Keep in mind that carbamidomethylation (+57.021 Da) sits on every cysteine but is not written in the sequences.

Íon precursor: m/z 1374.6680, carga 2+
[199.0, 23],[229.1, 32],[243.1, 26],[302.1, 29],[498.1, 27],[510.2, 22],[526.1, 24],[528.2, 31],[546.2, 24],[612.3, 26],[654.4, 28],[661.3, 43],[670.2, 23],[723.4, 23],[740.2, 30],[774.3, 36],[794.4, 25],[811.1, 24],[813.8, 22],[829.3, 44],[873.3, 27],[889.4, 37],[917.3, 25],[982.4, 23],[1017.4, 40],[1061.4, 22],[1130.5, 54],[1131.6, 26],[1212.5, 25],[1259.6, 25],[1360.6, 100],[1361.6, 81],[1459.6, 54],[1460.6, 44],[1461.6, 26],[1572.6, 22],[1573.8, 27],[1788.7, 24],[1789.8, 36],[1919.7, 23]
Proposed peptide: ELADDITAMDTLVTELQDLSNQFR(+10), very strong, 99%
Precursor mass error: +0.6 ppm
Explained intensity: 56%
Cleavages seen: 12 of 23
From protein: Tetratricopeptide repeat protein 27 (TTC27, Q6P3X3)
Position in protein: 817-840
Protein's organism: Homo sapiens
Neutral mass: 2747.321 Da
Stretches of unproven order: E1-L2, A3-A8, D10-T11, S20-R24
Annotation: y_5 (661.3), y_6 +L (774.3), y_7 +D (889.4), y_8 +Q (1017.4), y_9 +L (1130.5), y_10 +E (1259.6), y_11 +T (1360.6), y_12 +V (1459.6), y_13 +L (1572.6), y_15 +DT (1788.7), y_16 +M (1919.7), b_2 +EL (243.1), b_8 (829.3), b_5-H2O (526.1), b_7-H2O (740.2), y_9 M+1 (1131.6), y_11 M+1 (1361.6), y_12 M+1 (1460.6)

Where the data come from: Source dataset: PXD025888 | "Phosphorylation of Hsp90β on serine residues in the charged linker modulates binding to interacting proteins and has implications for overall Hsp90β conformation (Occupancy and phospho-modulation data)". The material is from Homo sapiens. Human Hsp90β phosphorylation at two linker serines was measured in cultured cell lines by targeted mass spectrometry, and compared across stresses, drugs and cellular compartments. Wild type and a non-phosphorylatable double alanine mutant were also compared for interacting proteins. Measured on Orbitrap Fusion. Expect fragment mass errors of up to 0.5 m/z.